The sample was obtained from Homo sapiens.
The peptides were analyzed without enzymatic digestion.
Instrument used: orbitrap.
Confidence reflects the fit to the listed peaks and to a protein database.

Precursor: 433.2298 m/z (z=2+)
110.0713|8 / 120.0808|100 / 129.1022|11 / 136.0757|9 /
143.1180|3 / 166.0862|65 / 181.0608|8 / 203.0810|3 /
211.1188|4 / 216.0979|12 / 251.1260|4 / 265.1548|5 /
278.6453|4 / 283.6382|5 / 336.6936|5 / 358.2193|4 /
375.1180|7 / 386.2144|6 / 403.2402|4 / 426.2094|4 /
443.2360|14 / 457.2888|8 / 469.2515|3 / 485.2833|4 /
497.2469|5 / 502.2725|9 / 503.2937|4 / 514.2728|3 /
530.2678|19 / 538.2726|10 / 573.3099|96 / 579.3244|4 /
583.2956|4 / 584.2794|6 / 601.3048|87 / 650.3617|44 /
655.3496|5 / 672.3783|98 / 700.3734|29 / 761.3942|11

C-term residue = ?
F = phenylalanine.

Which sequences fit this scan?
SQARSAVF [near certain]

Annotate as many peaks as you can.
imm F	120.0808
y1	166.0862
b2	216.0979
y2	265.1548
ARSA internal	386.2144
b4-NH3	426.2094
b4	443.2360
a5	502.2725
b5	530.2678
a6	573.3099
y5	579.3244
b6-H2O	583.2956
b6-NH3	584.2794
b6	601.3048
y6	650.3617
a7	672.3783
b7	700.3734
y7-NH3	761.3942

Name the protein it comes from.
Dedicator of cytokinesis protein 8 (DOCK8, Q8NF50), residues 327 to 334.

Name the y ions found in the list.
y1, y2, y5 and y6.